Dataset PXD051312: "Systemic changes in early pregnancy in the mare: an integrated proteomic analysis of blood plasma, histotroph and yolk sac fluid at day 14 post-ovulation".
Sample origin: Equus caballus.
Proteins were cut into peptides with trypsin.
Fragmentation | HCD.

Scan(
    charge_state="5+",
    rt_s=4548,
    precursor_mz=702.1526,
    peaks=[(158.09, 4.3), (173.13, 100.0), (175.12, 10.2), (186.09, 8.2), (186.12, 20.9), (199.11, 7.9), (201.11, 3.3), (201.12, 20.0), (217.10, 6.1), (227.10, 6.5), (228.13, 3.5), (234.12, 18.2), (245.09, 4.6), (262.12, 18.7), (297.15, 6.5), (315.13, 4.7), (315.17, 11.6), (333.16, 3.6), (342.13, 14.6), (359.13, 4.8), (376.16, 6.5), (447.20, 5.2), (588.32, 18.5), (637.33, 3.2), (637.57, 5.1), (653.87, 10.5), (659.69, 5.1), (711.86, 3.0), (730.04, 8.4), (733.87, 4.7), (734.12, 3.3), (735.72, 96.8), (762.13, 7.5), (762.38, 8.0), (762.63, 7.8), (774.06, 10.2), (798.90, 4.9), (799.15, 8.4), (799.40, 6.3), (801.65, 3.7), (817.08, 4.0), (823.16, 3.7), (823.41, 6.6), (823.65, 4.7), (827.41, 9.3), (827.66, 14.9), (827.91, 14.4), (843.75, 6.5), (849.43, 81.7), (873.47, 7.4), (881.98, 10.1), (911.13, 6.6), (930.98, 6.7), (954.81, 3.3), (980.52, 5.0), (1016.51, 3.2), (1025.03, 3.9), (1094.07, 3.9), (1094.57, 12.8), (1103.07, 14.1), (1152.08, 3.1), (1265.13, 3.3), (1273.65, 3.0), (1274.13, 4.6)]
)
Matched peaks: 158.09 y1-NH3+, 173.13 a2+, 175.12 y1+, 186.09 internal NA, 186.12 internal GK, 199.11 internal PE-CO, 201.12 b2+, 227.10 internal PE, 228.13 internal LN, 234.12 internal NF-CO, 262.12 internal NF, 297.15 b3-H2O+, 315.13 internal NAE, 315.17 b3+, 333.16 internal FNA, 342.13 internal PED, 376.16 internal NFN, 447.20 internal NFNA, 588.32 y14+++, 653.87 y11++, 659.69 y16+++, 735.72 y18+++, 774.06 y19+++, 817.08 y20+++, 849.43 y21+++, 873.47 y14-NH3++, 881.98 y14++, 911.13 y23+++, 930.98 y15-NH3++, 980.52 y16-NH3++, 1094.07 y18-H2O++, 1094.57 y18-NH3++, 1103.07 y18++, 1152.08 y19-NH3++, 1265.13 y21-NH3++
Possible peptides:
  SLNFNAEGKPEDPMVDNWRPAQPLNNRQIR (90%)
Elemental formula: C151H236N48O47S
Theoretical neutral mass: 3505.7273 Da
Error: -0.2 ppm
Matched intensity: 77%
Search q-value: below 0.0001
Protein: Carbonic anhydrase (CA2, F6YS25)
Residues: 316-345
Protein's organism: Equus caballus
Observed mass: 3505.727 Da
Order not shown by the fragments: S1-L2, F4-E7, G8-K9, P13-M14, V15-D16, N17-R19, P20-I29